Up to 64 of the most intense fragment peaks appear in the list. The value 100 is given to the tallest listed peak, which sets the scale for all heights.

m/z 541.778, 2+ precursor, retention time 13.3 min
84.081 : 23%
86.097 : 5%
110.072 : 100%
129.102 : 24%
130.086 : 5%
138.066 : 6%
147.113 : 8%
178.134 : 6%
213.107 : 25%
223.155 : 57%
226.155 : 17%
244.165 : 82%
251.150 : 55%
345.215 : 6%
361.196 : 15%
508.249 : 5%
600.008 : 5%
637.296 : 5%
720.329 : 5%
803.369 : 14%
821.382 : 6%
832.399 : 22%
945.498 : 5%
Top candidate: HLQEETTPK (confidence 99%)
PTMs: none
Chemical formula: C46H75N13O17
Intensity explained: 89%
Bonds covered: 7 of 8
Source protein: CYRIA/CYRIB Rac1 binding domain-containing protein (DPMN_083434, A0A9D3Y9B9)
Taxon: Dreissena polymorpha
Peak labels: immonium H 110.072, y2 244.165, a2 223.155, b2 251.150, y1-H2O 129.102, immonium K-NH3 84.081, y7 832.399, y2-H2O 226.155, b3-H2O 361.196, y1 147.113, y3 345.215, b7-H2O 821.382, y8 945.498, immonium L/I 86.097, b4 508.249, b6-H2O 720.329, y1-NH3 130.086, b5 637.296

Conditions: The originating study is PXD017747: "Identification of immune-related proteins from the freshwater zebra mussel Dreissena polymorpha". Organism of origin: Dreissena polymorpha. Protease: trypsin. Measured on Q Exactive HF.